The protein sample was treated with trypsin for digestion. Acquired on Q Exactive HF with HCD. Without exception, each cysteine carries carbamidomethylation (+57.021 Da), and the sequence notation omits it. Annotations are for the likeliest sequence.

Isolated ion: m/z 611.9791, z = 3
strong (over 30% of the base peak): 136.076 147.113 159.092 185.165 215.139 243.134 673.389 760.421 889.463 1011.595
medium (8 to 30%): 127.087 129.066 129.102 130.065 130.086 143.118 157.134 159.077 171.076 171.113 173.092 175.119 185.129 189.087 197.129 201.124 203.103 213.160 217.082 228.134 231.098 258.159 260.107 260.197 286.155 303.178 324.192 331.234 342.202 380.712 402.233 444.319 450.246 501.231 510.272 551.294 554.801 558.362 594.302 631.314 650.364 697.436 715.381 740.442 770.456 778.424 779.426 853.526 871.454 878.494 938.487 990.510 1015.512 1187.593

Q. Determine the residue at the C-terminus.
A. Lysine, written K.

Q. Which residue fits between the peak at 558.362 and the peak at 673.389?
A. Subtraction gives 115.027, which matches the residue mass of aspartate (D) (115.027).

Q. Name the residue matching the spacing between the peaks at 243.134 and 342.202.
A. The gap comes to 99.068. The residue that fits is valine (V), residue mass 99.068.

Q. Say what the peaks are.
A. y1 147.113, y2 260.197, y3 331.234, y4 444.319, y5 558.362, y6 673.389, y7 760.421, y7++ 380.712, y8 889.463, y9 990.510, b2 243.134, b3 342.202, y1-H2O 129.102, y1-NH3 130.086, y8-H2O 871.454, y12-H2O 1187.593, y12-H2O++ 594.302, b3-H2O 324.192, b4-H2O 510.272, a2 215.139, int. GA 129.066, int. LA-CO 157.134, int. TS-H2O 171.076, int. AT 173.092, int. LA 185.129, int. IV-CO 185.165, int. TS 189.087, int. TE-CO 203.103, int. IV 213.160, int. ES 217.082, int. NL 228.134, int. TE 231.098, int. VW-CO 258.159, int. VW 286.155, imm(W) 159.092

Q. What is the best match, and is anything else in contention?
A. {"EIVWTSGATESDNLAIK": 0.99}

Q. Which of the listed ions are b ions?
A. b2 and b3.

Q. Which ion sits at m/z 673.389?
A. m/z 673.389 corresponds to y6, i.e. the last 6 residues (DNLAIK), charge 1+.

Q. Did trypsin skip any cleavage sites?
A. Missed cleavages: none.